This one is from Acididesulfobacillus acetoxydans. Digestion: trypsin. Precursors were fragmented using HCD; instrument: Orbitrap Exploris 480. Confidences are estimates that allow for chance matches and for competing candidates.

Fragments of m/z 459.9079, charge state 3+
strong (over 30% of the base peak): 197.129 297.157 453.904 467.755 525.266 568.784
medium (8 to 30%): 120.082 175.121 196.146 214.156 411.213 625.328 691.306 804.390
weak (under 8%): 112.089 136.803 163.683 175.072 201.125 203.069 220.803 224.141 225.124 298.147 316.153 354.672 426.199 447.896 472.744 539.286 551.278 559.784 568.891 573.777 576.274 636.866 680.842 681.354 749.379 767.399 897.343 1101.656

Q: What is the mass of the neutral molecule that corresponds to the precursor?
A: 1376.702 Da, where the mass equals 3 times (m/z − 1.00728).

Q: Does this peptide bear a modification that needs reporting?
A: No, there is none to report.

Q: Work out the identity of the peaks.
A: 112.089: Imm-R-NH3 | 175.072: int(SD-CO) | 175.121: y1 | 201.125: int(LS) | 203.069: int(SD) | 214.156: a2 | 224.141: b2-H2O | 225.124: b2-NH3 | 297.157: y4++ | 316.153: int(LSD) | 354.672: y5++ | 411.213: y6++ | 426.199: b4-H2O | 453.904: precursor-H2O+++ | 467.755: y7++ | 525.266: y8++ | 539.286: b5-H2O | 559.784: y9-H2O++ | 568.784: y9++ | 576.274: y4-NH3 | 625.328: y10++ | 691.306: y5-NH3 | 767.399: b7-H2O | 804.390: y6-NH3

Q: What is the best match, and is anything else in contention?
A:
  QLSDILDMMRR (almost certain, 99%)

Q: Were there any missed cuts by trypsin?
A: After R10; 1 in total.

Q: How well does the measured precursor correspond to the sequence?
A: The m/z should be 459.9041 in theory, so the error is +8.3 ppm.

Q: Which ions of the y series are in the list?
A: y1, y4, y5, y6, y7, y8, y9 and y10.

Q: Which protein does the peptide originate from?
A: GDP-6-deoxy-D-mannose reductase (DEACI_0201, A0A8S0Y1K7), residues 324 to 334.